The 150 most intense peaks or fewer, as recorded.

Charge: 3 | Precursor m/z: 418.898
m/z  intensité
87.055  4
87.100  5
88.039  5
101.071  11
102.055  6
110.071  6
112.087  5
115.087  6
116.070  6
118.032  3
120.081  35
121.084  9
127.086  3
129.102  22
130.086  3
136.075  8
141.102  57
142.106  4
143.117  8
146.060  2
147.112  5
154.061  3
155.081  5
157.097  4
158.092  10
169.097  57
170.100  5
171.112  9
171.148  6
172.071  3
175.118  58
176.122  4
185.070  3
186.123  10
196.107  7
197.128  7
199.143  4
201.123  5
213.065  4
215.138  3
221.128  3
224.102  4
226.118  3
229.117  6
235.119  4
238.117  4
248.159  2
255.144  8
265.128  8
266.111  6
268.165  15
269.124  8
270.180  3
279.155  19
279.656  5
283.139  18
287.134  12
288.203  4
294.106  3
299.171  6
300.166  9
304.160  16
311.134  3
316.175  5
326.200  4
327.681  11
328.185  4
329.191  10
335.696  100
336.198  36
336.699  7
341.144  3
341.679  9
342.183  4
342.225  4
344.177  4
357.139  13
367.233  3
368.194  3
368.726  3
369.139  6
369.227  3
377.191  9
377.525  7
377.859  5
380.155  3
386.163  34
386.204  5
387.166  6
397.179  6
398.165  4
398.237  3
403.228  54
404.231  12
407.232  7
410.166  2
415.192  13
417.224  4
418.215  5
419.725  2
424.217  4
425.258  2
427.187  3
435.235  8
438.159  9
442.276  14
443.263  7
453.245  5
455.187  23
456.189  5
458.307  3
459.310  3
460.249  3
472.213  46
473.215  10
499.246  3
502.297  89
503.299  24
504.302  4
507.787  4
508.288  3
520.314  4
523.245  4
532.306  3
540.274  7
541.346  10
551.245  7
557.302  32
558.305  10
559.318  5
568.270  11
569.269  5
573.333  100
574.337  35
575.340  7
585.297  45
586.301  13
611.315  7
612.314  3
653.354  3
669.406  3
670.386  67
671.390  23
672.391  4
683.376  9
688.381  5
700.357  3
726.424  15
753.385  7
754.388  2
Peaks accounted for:
175.12,y1
304.16,y2
403.23,y3
502.30,y4
573.33,y5
670.39,y6
335.70,y6++
172.07,b1
300.17,b2
415.19,b3
472.21,b4
585.30,b5
341.68,b6++
753.39,b7
158.09,y1-NH3
287.13,y2-NH3
386.20,y3-NH3
653.35,y6-NH3
283.14,b2-NH3
397.18,b3-H2O
398.17,b3-NH3
455.19,b4-NH3
568.27,b5-NH3
368.19,b7-H2O++
557.30,a5
141.10,int(PA-CO)
143.12,int(GI-CO)
169.10,int(PA)
171.11,int(GI)
171.15,int(VV-CO)
199.14,int(VV)
201.12,int(VE-CO)
229.12,int(VE)
268.17,int(GIP)
270.18,int(AVV)
328.19,int(VVE)
367.23,int(PAVV)
87.06,imm. N
88.04,imm. D
102.06,imm. E
112.09,imm. R-NH3
142.11,int(PA-CO) 13C
170.10,int(PA) 13C
176.12,y1 13C
336.20,y6++ 13C
336.70,y6++ 13C2
342.18,b6++ 13C
404.23,y3 13C
456.19,b4-NH3 13C
473.22,b4 13C
503.30,y4 13C
504.30,y4 13C2
558.31,a5 13C
569.27,b5-NH3 13C
574.34,y5 13C
575.34,y5 13C2
586.30,b5 13C
671.39,y6 13C
672.39,y6 13C2
754.39,b7 13C
Peptide matches:
- [+57.0215]-NKDGIPAVVER (confidence 40%)
- NK[+57.0215]DGIPAVVER (confidence 30%)
Localization is not certain.

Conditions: Experimental condition: method: data-dependent acquisition. Proteins were subjected to digestion with trypsin. Fragmented using HCD.